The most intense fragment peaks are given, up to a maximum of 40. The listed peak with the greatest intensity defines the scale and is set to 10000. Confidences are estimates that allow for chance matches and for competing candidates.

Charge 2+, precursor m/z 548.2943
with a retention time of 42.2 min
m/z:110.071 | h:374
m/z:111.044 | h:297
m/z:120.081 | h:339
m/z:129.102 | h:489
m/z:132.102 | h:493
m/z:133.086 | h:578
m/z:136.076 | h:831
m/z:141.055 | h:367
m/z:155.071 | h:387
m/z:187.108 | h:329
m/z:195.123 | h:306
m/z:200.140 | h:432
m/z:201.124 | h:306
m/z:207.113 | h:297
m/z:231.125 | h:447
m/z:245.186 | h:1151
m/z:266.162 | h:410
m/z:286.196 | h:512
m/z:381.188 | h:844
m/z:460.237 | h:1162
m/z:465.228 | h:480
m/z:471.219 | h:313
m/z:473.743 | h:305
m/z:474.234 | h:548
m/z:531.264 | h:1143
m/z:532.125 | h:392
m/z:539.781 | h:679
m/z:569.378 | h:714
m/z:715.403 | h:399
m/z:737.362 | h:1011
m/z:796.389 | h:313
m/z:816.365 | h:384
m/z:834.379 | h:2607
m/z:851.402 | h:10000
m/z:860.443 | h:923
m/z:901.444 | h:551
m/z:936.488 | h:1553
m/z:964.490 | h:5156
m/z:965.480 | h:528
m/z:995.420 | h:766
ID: KHDPTSANLL
Confidence: 99%
Theoretical neutral mass: 1094.5720 Da
Precursor error: +1.8 ppm
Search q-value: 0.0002
Protein: Serine/threonine-protein kinase D2 (PRKD2, Q9BZL6)
Location: 97-106
Protein's organism: Homo sapiens
Neutral mass: 1094.574 Da
Peak identities:
132.102	y1
245.186	y2
715.403	y7
266.162	b2
381.188	b3
737.362	b7
851.402	b8
964.490	b9
460.237	b4-H2O
834.379	b8-NH3
473.743	b9-H2O^2
474.234	b9-NH3^2
936.488	a9
539.781	precursor-NH3^2
471.219	internal-PTSAN
110.071	H immonium

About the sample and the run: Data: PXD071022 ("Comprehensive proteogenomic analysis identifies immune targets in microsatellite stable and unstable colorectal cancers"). The sample was sourced from Homo sapiens. The sample: material: primary tumor tissue (colon); clinical group: colorectal adenocarcinoma; extract: HLA class I peptides (W6/32 immunoprecipitation). A protease was not used on the sample before the peptides were measured. Data acquired on Orbitrap Ascend.